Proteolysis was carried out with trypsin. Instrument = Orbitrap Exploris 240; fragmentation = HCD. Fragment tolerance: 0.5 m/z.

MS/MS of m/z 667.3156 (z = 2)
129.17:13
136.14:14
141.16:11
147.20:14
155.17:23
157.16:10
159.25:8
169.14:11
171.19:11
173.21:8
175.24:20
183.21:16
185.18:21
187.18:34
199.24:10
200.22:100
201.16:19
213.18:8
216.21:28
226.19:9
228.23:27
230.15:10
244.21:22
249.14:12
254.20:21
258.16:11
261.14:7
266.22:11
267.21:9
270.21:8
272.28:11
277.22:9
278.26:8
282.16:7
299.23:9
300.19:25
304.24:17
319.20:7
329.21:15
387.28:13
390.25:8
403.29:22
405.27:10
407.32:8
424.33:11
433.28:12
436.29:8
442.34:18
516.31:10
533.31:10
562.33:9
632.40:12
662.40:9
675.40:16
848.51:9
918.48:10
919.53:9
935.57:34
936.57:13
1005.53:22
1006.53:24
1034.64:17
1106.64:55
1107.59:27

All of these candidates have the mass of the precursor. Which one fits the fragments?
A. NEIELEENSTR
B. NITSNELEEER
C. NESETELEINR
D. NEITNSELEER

B, that is, NITSNELEEER.

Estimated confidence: 99%
Peak assignments: 175.24 is y1 | 304.24 is y2 | 433.28 is y3 | 562.33 is y4 | 675.40 is y5 | 918.48 is y7 | 1005.53 is y8 | 1106.64 is y9 | 228.23 is b2 | 329.21 is b3 | 157.16 is y1-H2O | 200.22 is a2 | 1107.59 is y9 isotope